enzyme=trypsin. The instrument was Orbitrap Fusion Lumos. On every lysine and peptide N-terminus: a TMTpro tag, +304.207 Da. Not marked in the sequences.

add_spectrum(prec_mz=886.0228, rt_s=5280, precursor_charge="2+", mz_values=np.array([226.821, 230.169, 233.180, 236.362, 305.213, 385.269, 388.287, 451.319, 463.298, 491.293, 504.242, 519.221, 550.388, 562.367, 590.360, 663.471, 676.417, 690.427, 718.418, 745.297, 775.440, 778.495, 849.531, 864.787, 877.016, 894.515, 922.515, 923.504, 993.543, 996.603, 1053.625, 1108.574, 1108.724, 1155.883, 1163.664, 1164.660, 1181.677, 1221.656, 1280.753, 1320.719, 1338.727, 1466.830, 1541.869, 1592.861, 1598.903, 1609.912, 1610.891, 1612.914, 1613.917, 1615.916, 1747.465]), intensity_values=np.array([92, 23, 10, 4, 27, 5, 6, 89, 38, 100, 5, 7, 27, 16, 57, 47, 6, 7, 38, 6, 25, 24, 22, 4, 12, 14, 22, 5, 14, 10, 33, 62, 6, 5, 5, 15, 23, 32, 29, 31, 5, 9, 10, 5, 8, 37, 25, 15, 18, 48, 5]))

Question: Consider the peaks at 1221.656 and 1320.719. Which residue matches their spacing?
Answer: With a residue mass of 99.068, valine (V) matches the gap of 99.063.

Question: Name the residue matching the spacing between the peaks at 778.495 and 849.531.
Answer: With a residue mass of 71.037, alanine (A) matches the gap of 71.036.

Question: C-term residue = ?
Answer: That is lysine (K).

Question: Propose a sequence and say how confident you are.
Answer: WVQGFADLVK - 0.99

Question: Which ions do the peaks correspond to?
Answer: 451.319 [y1 +K], 550.388 [y2 +V], 663.471 [y3 +L], 778.495 [y4 +D], 849.531 [y5 +A], 996.603 [y6 +F], 1053.625 [y7 +G], 1181.677 [y8 +Q], 1280.753 [y9 +V], 491.293 [b1 +W], 590.360 [b2 +V], 718.418 [b3 +Q], 775.440 [b4 +G], 922.515 [b5 +F], 993.543 [b6 +A], 1108.574 [b7 +D], 1221.656 [b8 +L], 1320.719 [b9 +V], 1163.664 [y8-H2O], 1164.660 [y8-NH3], 463.298 [a1], 562.367 [a2], 690.427 [a3], 894.515 [a5], 877.016 [precursor-H2O++], 305.213 [cleaved tag]

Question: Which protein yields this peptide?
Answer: Ferrochelatase (hemH, Q6MHT3), residues 324 to 333.

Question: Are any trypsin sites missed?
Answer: Missed sites: 0.

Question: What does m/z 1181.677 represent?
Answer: The identity of the m/z 1181.677 peak is y8: the last 8 residues (QGFADLVK), charge 1+.

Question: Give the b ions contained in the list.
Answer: b1, b2, b3, b4, b5, b6, b7, b8 and b9.